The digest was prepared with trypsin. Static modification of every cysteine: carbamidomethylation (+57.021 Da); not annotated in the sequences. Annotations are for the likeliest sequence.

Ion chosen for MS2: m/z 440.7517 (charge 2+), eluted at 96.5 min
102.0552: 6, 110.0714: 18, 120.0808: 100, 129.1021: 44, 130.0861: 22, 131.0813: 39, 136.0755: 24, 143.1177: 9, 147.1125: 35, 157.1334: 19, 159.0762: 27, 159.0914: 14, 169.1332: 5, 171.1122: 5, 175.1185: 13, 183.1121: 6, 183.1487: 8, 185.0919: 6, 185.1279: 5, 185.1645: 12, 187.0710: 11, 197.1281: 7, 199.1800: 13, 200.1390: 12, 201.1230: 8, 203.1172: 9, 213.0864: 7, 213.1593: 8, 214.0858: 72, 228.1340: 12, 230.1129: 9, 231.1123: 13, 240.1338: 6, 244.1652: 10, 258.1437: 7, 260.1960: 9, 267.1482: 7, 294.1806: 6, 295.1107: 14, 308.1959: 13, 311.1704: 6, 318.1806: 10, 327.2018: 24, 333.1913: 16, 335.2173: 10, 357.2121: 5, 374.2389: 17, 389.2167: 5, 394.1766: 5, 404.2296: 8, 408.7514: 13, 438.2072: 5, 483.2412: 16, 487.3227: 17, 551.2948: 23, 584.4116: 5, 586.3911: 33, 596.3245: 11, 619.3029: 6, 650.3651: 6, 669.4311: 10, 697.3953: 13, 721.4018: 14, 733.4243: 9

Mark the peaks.
120.0808 = immonium F, 129.1021 = y1-H2O, 130.0861 = y1-NH3, 147.1125 = y1, 231.1123 = b2-CH4SO, 244.1652 = y4²⁺, 260.1960 = y2, 295.1107 = b2, 327.2018 = internal VIN, 357.2121 = y3-NH3, 374.2389 = y3, 394.1766 = b3, 408.7514 = parent-CH4SO²⁺, 487.3227 = y4, 586.3911 = y5, 669.4311 = y6-CH4SO, 733.4243 = y6

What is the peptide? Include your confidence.
1) FM[Oxidation]VINIK [very high]

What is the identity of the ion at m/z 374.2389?
What appears at m/z 374.2389 is y3, namely the last 3 residues (NIK), charge 1+.

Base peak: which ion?
m/z 120.0808 = immonium F; the immonium ion of phenylalanine.

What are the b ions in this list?
b2 and b3.